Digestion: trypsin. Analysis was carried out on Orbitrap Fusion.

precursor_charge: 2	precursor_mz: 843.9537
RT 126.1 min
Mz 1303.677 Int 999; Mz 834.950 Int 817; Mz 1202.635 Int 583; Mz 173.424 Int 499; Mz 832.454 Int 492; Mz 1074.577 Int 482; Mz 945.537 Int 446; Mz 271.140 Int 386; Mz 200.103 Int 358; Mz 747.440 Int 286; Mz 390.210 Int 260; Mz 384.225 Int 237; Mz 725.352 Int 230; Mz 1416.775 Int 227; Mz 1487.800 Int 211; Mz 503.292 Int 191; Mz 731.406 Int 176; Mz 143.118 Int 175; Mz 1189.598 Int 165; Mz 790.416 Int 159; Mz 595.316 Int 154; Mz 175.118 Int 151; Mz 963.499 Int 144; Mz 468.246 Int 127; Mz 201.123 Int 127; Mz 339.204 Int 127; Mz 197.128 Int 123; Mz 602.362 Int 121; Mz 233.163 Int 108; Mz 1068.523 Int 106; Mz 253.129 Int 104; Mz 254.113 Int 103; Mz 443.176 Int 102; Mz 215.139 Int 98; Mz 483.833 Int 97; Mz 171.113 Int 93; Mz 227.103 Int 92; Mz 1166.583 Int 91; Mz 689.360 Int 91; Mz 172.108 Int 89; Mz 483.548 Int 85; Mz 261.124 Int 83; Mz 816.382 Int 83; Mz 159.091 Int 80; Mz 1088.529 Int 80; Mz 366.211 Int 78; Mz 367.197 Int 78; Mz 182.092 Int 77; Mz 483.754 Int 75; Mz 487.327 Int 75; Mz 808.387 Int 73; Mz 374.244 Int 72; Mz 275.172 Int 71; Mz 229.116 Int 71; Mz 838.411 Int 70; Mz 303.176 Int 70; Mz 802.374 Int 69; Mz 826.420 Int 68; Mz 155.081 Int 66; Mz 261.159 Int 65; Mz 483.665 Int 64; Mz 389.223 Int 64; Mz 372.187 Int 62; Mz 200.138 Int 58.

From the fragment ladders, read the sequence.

Neutral mass 1685.893 Da (precursor m/z 843.9537, 2+).

y series | from C-terminus | start H2O + H+ (19.018):
y1 175.118: +156.100 = R
y? 303.176: +128.058 = a gap that could be Q, or A + G
y? 390.210: +87.034 = S
y? 503.292: +113.082 = L/I
y? 602.362: +99.070 = V
y? 731.406: +129.044 = E
y? 832.454: +101.048 = T
y? 945.537: +113.083 = L/I
y? 1074.577: +129.040 = E
y? 1202.635: +128.058 = Q
y? 1303.677: +101.042 = T
y? 1416.775: +113.098 = L/I
y? 1487.800: +71.025 = A
MH+ minus the last y ion: 199.10 = a gap that could be A + Q

Starting from a proton (1.007), the b series reads from the N-terminus:
b2 200.103: +199.096 = a gap that could be A + Q
b3 271.140: +71.037 = A
b4 384.225: +113.085 = L/I

From these steps alone: <199.096>ALTQELTEVLS<128.058>R. Any L could be I.

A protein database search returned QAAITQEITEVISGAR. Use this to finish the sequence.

- QA: calculated 199.096, observed 199.096
- GA: calculated 128.059, observed 128.058
Whole peptide: calculated 1685.895 Da, measured 1685.893.

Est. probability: 0.99
Peak annotations: {"1303.68": "y12", "834.95": "parent-H2O^2", "1202.64": "y11", "832.45": "y8", "1074.58": "y10", "945.54": "y9", "271.14": "b3", "200.10": "b2", "390.21": "y4", "384.23": "b4", "725.35": "b7-NH3", "1416.78": "y13", "1487.80": "y14", "503.29": "y5", "731.41": "y7", "595.32": "b6-H2O", "175.12": "y1", "468.25": "b5-NH3", "201.12": "int. IS", "197.13": "int. IT-H2O", "602.36": "y6", "1068.52": "b10-NH3", "253.13": "b3-H2O", "254.11": "b3-NH3", "215.14": "int. IT", "172.11": "a2", "366.21": "b4-H2O", "367.20": "b4-NH3", "182.09": "b2-H2O", "229.12": "int. EV", "303.18": "y3"}